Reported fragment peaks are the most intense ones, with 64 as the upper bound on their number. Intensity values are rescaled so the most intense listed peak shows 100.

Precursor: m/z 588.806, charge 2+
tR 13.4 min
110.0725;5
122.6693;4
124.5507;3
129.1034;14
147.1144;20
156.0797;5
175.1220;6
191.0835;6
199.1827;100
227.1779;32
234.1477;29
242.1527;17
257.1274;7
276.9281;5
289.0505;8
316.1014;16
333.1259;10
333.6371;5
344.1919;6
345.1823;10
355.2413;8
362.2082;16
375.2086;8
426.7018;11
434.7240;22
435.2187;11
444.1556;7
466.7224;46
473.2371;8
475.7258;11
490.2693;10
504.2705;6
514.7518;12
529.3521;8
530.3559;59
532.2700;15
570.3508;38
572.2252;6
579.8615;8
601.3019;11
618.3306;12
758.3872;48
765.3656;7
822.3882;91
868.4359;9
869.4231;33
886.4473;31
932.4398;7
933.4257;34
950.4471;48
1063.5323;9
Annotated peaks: 147.1144 (y_1), 234.1477 (y_2), 362.2082 (y_3), 490.2693 (y_4), 618.3306 (y_5), 765.3656 (y_6), 822.3882 (y_7), 950.4471 (y_8), 475.7258 (y_8²⁺), 1063.5323 (y_9), 532.2700 (y_9²⁺), 227.1779 (b_2), 355.2413 (b_3), 129.1034 (y_1-H2O), 345.1823 (y_3-NH3), 473.2371 (y_4-NH3), 601.3019 (y_5-NH3), 758.3872 (y_7-CH4SO), 886.4473 (y_8-CH4SO), 932.4398 (y_8-H2O), 933.4257 (y_8-NH3), 466.7224 (y_8-H2O²⁺), 199.1827 (a_2), 242.1527 (LQ internal), 257.1274 (QQ internal), 333.1259 (QGM[Oxidation] internal)
Interpretation: ILQGM[Oxidation]QQQSK 0.99
Mods: oxidation on M5; Monoisotopic mass: 1175.5969 Da; Share of listed intensity explained: 68%; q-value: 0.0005; Protein: Stress-induced-phosphoprotein 1 (Stip1, Q9VPN5); Precursor neutral mass: 1175.597 Da; Residues the ladder does not order: none

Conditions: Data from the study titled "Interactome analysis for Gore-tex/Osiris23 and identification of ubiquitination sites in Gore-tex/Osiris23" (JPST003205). The specimen is from Drosophila melanogaster. The sample: strain: Schneider 2 (S2) cells; material: cultured cells; medium: Sf-900II serum-free medium. The proteins were cleaved with trypsin.